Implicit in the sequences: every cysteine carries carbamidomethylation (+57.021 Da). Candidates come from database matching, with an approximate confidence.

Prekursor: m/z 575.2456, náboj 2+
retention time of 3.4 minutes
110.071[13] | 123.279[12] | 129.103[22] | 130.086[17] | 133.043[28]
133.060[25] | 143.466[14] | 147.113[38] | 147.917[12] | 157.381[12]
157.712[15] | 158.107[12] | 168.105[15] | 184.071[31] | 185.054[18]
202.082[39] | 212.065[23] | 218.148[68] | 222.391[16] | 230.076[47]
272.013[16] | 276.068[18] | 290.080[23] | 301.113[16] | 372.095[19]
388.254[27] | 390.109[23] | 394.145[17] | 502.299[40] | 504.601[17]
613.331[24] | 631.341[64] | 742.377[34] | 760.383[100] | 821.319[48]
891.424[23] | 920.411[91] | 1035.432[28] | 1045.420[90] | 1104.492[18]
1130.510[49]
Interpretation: NDCEENGLAK - 99%
PTMs: only the fixed ones | Monoisotopic mass: 1148.4768 Da | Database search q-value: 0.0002 | Precursor neutral mass: 1148.477 Da | Order not fixed by the main ion series: G7-L8
Peak identities: 760.383 y7 | 920.411 y8 | 218.148 y2 | 631.341 y6 | 230.076 b2 | 502.299 y5 | 202.082 a2 | 147.113 y1 | 742.377 y7-H2O | 133.043 immonium C(cam) | 1035.432 y9 | 388.254 y4 | 613.331 y6-H2O | 390.109 b3 | 212.065 b2-H2O | 290.080 int. CE | 129.103 y1-H2O | 372.095 b3-H2O | 130.086 y1-NH3 | 301.113 int. ENG

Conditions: Cell lysates digested, peptides fractionated into many fractions (possibly stable isotope labelled), analysed by LC-MS/MS on an Orbitrap Fusion Lumos; reanalysed with MaxQuant. Sample conditions: material: cells. Digestion: trypsin. Tandem mass spectra were obtained on Orbitrap Fusion Lumos.